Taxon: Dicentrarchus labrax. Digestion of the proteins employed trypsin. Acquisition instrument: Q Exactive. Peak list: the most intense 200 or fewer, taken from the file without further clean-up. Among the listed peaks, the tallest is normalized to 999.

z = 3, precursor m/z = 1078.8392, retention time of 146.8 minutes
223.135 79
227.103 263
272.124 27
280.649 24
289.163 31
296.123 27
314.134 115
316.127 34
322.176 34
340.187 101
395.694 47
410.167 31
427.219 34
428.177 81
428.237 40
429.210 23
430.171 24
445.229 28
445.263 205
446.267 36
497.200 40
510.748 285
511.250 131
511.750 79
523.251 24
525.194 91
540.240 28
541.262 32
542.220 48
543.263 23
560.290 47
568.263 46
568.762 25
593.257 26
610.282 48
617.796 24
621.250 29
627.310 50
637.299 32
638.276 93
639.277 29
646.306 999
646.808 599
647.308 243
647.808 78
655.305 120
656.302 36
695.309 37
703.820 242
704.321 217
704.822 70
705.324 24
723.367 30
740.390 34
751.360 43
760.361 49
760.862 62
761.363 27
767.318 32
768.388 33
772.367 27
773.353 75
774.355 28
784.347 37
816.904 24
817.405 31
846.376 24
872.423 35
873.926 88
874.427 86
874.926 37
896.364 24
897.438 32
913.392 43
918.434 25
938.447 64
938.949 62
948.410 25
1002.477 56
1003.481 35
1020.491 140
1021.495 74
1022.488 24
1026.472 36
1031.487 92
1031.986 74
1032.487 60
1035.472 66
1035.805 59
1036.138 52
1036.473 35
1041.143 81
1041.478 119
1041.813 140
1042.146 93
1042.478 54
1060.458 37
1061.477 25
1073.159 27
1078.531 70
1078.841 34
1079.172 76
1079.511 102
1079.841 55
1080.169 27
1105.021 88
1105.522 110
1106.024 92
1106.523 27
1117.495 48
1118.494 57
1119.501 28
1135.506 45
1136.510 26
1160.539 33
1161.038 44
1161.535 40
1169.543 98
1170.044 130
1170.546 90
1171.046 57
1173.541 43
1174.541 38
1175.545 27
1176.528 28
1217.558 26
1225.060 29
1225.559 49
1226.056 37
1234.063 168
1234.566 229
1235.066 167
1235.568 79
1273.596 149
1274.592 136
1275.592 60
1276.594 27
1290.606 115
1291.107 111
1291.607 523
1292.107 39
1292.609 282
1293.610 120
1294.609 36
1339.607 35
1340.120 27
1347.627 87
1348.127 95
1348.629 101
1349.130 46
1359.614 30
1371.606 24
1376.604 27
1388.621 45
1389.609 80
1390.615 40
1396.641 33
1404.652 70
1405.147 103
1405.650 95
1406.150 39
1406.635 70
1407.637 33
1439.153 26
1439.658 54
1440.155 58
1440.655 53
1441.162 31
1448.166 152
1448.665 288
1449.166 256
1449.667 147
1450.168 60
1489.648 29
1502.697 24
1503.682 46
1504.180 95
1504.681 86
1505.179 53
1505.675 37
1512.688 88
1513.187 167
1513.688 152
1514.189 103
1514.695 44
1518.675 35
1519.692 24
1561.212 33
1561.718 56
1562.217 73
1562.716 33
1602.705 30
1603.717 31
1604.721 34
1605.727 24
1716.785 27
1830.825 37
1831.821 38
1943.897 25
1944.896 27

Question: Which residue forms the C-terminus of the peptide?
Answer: Arginine (R).

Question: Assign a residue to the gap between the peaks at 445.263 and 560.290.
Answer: Gap: 115.027 | Match: aspartate (D) | Residue mass: 115.027

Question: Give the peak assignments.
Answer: y3 +NRR 445.263; y3++ 223.135; y4 +D 560.290; y4++ 280.649; y6++ +TE 395.694; y7++ +V 445.229; y8 +M 1020.491; y8++ 510.748; y9 +D 1135.506; y9++ 568.263; y10++ +V 617.796; y11 +G 1291.607; y11++ 646.306; y12++ +N[+0.9840] 703.820; y13++ +L 760.361; y14++ +L 816.904; y15++ +N 873.926; y16++ +E 938.447; y17++ +W 1031.487; y18++ +F 1105.021; y19++ +E 1169.543; y20++ +E 1234.063; y21++ +L 1290.606; y22++ +N 1347.627; y23++ +N 1404.652; y24++ +S 1448.166; y25++ +E 1512.688; y26++ +P 1561.212; y26+++ 1041.143; b3 +LPE 340.187; b4 +S 427.219; b5 +N 541.262; b6 +N 655.305; b7 +L 768.388; b8 +E 897.438; b9 +E 1026.472; b10 +F 1173.541; b11 +W 1359.614; b13 +EN 1602.705; b16 +LLN[+0.9840] 1943.897; y3-NH3 428.237; y4-NH3 543.263; y6-H2O 772.367; y6-NH3 773.353; y7-NH3 872.423; y8-H2O 1002.477; y9-NH3 1118.494; y10-NH3 1217.558; y11-H2O 1273.596; y12-H2O 1388.621; y12-NH3 1389.609; y12-NH3++ 695.309; y13-NH3 1502.697; y19-H2O++ 1160.539; y20-H2O++ 1225.060; y20-NH3++ 1225.559; y24-H2O++ 1439.153; y24-NH3++ 1439.658; y25-H2O++ 1503.682; y25-NH3++ 1504.180; b3-H2O 322.176; b5-H2O 523.251; b6-H2O 637.299; b6-NH3 638.276; b7-NH3 751.360; a6 627.310; a7 740.390; precursor-NH3+++ 1073.159; precursor+++ 1078.841; int. PE 227.103; int. N[+0.9840]GV 272.124; int. PES-H2O 296.123; int. PES 314.134; int. WE 316.127; int. PESN 428.177; int. SNNL 429.210; int. WEN 430.171; int. PESNN 542.220; y3 isotope 446.267; y8++ isotope 511.250; y8++ 2nd isotope 511.750; y9++ isotope 568.762; b6-NH3 isotope 639.277; y11++ isotope 646.808; y11++ 2nd isotope 647.308; y11++ 3rd isotope 647.808; b6 isotope 656.302; y12++ isotope 704.321; y12++ 2nd isotope 704.822; y12++ 3rd isotope 705.324; y13++ isotope 760.862; y13++ 2nd isotope 761.363; y6-NH3 isotope 774.355; y14++ isotope 817.405; y15++ isotope 874.427; y15++ 2nd isotope 874.926; y16++ isotope 938.949; y8-H2O isotope 1003.481; y8 isotope 1021.495; y17++ isotope 1031.986; y17++ 2nd isotope 1032.487; y26+++ isotope 1041.478; y26+++ 2nd isotope 1041.813; y26+++ 3rd isotope 1042.146; precursor+++ isotope 1079.172; precursor+++ 2nd isotope 1079.511; precursor+++ 3rd isotope 1079.841; y18++ isotope 1105.522; y18++ 2nd isotope 1106.024; y18++ 3rd isotope 1106.523; y9-NH3 isotope 1119.501; y9 isotope 1136.510; y19-H2O++ isotope 1161.038; y19-H2O++ 2nd isotope 1161.535; y19++ isotope 1170.044; y19++ 2nd isotope 1170.546; y19++ 3rd isotope 1171.046; b10 isotope 1174.541; b10 2nd isotope 1175.545; y20-NH3++ isotope 1226.056; y20++ isotope 1234.566; y20++ 2nd isotope 1235.066; y20++ 3rd isotope 1235.568; y11-H2O isotope 1274.592; y11-H2O 2nd isotope 1275.592; y11-H2O 3rd isotope 1276.594; y21++ isotope 1291.107; y11 isotope 1292.609; y11 2nd isotope 1293.610; y11 3rd isotope 1294.609; y22++ isotope 1348.127; y22++ 2nd isotope 1348.629; y22++ 3rd isotope 1349.130; y12-NH3 isotope 1390.615; y23++ isotope 1405.147; y23++ 2nd isotope 1405.650; y23++ 3rd isotope 1406.150; y24-NH3++ isotope 1440.155; y24-NH3++ 2nd isotope 1440.655; y24-NH3++ 3rd isotope 1441.162; y24++ isotope 1448.665; y24++ 2nd isotope 1449.166; y24++ 3rd isotope 1449.667; y25-NH3++ isotope 1504.681; y25-NH3++ 2nd isotope 1505.179; y25-NH3++ 3rd isotope 1505.675; y25++ isotope 1513.187; y25++ 2nd isotope 1513.688; y25++ 3rd isotope 1514.189; y26++ isotope 1561.718; y26++ 2nd isotope 1562.217; y26++ 3rd isotope 1562.716; b13 isotope 1603.717; b13 2nd isotope 1604.721; b13 3rd isotope 1605.727; b16 isotope 1944.896

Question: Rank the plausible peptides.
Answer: LPESNNLEEFWENLLN[+0.9840]GVDMVTEDNRR
ID confidence: 0.99